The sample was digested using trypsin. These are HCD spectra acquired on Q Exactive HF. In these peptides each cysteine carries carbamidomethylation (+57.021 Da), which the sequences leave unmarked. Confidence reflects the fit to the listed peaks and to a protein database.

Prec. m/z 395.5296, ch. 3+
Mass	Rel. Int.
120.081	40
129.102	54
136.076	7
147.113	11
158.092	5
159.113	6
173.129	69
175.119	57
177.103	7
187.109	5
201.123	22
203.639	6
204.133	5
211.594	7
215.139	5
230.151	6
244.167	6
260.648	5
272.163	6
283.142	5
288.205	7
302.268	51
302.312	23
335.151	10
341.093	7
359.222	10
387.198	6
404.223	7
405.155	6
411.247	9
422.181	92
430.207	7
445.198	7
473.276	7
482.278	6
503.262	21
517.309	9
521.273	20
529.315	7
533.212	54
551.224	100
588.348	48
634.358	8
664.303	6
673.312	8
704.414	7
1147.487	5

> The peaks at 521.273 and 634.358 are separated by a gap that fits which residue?
Gap: 113.085 | Match: leucine or isoleucine (L/I) | Residue mass: 113.084

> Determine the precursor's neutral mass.
1183.567 Da, found by subtracting 1.00728 from the m/z and multiplying the difference by 3.

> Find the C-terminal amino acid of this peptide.
Arginine, written R.

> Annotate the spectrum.
y1 175.119, y2 335.151, y3 422.181, y3^2+ 211.594, y4 551.224, y5 664.303, b2 230.151, b5 521.273, b6 634.358, y1-NH3 158.092, y3-NH3 405.155, y4-H2O 533.212, b5-H2O 503.262, internal SL-CO 173.129, internal SL 201.123, imm(F) 120.081

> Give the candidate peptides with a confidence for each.
TKGFSLESCR
Assignment confidence: 99%

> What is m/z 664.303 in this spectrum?
The ion at m/z 664.303 is y5, corresponding to the last 5 residues (LESCR), charge 1+.